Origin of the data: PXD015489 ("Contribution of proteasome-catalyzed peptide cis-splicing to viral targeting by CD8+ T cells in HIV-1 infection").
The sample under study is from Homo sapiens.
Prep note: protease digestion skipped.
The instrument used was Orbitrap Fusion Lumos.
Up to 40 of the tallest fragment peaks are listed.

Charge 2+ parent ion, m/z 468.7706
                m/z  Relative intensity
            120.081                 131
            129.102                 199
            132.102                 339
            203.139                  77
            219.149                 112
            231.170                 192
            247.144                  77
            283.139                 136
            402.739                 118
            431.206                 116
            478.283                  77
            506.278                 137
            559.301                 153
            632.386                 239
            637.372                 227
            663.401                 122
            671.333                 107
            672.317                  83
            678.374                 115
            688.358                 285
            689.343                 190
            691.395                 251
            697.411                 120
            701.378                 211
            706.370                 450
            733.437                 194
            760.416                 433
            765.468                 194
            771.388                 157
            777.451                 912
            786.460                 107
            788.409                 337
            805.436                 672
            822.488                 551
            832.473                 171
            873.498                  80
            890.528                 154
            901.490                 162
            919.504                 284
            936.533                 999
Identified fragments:
132.102  y(1) +I
231.170  y(2) +V
637.372  y(5) +MKF
765.468  y(6) +K
822.488  y(7) +G
431.206  b(4)
559.301  b(5) +K
706.370  b(6) +F
805.436  b(7) +V
283.139  b(3)-NH3
688.358  b(6)-H2O
689.343  b(6)-NH3
788.409  b(7)-NH3
678.374  a(6)
936.533  parent
219.149  int FV-CO
247.144  int FV
506.278  int MKFV
120.081  imm. F
Sequences that fit: {"NGKMKFVI": "near certain"}
Modified residues: none; Monoisotopic mass: 935.5263 Da; Mass error: +0.4 ppm; Cleavages seen: 7 of 7; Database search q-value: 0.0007; Source protein: Sterol-4-alpha-carboxylate 3-dehydrogenase, decarboxylating (NSDHL, Q15738); Residues: 221-228; Taxon: Homo sapiens; Neutral mass: 935.527 Da; Residues the ladder does not order: none